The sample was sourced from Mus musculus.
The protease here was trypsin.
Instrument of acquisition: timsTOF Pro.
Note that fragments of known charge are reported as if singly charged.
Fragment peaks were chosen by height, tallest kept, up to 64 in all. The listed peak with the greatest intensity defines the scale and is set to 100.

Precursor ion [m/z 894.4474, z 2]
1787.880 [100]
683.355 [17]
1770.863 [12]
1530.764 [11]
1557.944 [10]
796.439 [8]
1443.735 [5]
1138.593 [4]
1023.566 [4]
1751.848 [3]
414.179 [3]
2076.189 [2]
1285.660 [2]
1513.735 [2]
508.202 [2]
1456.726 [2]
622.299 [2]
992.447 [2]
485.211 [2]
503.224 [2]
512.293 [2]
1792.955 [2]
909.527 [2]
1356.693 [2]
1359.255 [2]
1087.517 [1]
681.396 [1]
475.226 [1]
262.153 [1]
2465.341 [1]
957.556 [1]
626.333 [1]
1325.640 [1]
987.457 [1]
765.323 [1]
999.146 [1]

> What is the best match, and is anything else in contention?
AWSSAFDNLIGNHISR
How sure: 99%

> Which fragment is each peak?
y(2) at 262.153, y(4) at 512.293, y(5) at 626.333, y(6) at 683.355, y(7) at 796.439, y(8) at 909.527, y(9) at 1023.566, y(10) at 1138.593, y(11) at 1285.660, y(12) at 1356.693, y(13) at 1443.735, y(14) at 1530.764, b(5) at 503.224, b(7) at 765.323, b(9) at 992.447, y(14)-17 at 1513.735, b(4)-18 at 414.179, b(5)-18 at 485.211, b(10)-18 at 1087.517, a(5) at 475.226, precursor at 1787.880

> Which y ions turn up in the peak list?
y2, y4, y5, y6, y7, y8, y9, y10, y11, y12, y13 and y14.

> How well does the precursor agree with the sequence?
The computed m/z is 894.4448; the error is therefore +2.9 ppm.